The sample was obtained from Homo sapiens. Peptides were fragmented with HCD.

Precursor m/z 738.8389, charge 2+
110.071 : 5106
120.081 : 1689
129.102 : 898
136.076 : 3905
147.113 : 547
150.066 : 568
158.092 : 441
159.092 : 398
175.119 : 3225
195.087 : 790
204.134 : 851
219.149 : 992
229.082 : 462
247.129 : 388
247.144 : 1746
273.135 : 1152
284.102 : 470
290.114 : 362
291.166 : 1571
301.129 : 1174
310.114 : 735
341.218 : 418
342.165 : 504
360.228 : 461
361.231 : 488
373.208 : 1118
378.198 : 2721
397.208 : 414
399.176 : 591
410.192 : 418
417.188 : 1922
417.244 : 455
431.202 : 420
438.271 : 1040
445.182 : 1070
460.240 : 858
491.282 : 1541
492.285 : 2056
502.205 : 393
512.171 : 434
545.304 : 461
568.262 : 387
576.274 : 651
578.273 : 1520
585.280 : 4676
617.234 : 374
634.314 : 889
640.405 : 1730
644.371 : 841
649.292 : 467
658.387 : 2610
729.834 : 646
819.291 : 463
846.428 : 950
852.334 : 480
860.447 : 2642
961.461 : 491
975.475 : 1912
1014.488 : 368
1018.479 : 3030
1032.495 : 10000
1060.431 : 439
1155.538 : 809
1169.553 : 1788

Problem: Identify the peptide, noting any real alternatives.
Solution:
1. (carb)-TYHGDSDLQLER	near certain

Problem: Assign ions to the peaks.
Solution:
H immonium: 110.071
Y immonium: 136.076
y1-NH3: 158.092
y1: 175.119
internal HG: 195.087
internal YH-CO: 273.135
b2-H2O: 290.114
internal YH: 301.129
internal HGD: 310.114
a3: 417.188
y3: 417.244
b3: 445.182
b4: 502.205
y4: 545.304
y10-H2O++: 576.274
y10++: 585.280
b5: 617.234
y5: 658.387
prec-H2O++: 729.834
b7: 819.291
y7: 860.447
y8: 975.475
y9-H2O: 1014.488
y9: 1032.495
b9: 1060.431
y10: 1169.553

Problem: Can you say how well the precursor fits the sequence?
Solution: The computed m/z is 738.8393; the error is therefore -0.6 ppm.

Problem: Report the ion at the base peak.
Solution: The peak at m/z 1032.495 belongs to y9, i.e. the last 9 residues (GDSDLQLER), charge 1+.

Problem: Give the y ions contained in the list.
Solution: y1, y3, y4, y5, y7, y8, y9 and y10.